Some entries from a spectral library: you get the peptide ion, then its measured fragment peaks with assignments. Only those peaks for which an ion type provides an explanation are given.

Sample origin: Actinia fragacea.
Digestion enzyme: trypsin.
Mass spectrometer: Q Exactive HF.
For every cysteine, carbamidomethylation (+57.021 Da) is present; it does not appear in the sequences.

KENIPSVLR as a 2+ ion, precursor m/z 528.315
101.107[6] = a1
102.055[12] = imm(E)
175.119[35] = y1
240.134[16] = b2-H2O
258.144[11] = b2
271.175[7] = y2-NH3
355.160[11] = b3-NH3
370.243[6] = y3-NH3
372.185[7] = b3
457.275[24] = y4-NH3
468.244[10] = b4-NH3
474.301[6] = y4
485.272[15] = b4
519.801[10] = precursor-NH3^2
554.328[9] = y5-NH3
571.354[100] = y5
684.436[16] = y6
798.481[50] = y7
927.524[51] = y8
Confidence: 99%

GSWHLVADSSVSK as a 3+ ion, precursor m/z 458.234
110.071[100] = imm(H)
117.066[42] = a2
129.102[95] = y1-H2O
130.086[40] = y1-NH3
145.060[36] = b2
147.112[67] = y1
159.091[45] = imm(W)
234.144[86] = y2
333.211[25] = y3
420.242[25] = y4
437.227[17] = internal-WHL
468.196[22] = b4
507.274[50] = y5
581.279[28] = b5
622.300[41] = y6
680.343[20] = b6
693.338[61] = y7
905.493[20] = y9
Confidence: 99%

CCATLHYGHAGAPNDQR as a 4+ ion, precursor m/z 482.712
110.071[70] = imm(H)
133.043[35] = a1
136.075[42] = imm(Y)
173.092[66] = internal-AT
175.118[19] = y1
303.176[100] = y2
315.153[50] = y5^2
321.067[26] = b2
410.170[31] = b11^3
410.503[39] = b11^3 iso1
532.245[42] = y4
550.719[35] = b9^2
614.750[23] = b11^2
629.297[90] = y5
757.353[32] = y7
Confidence: 99%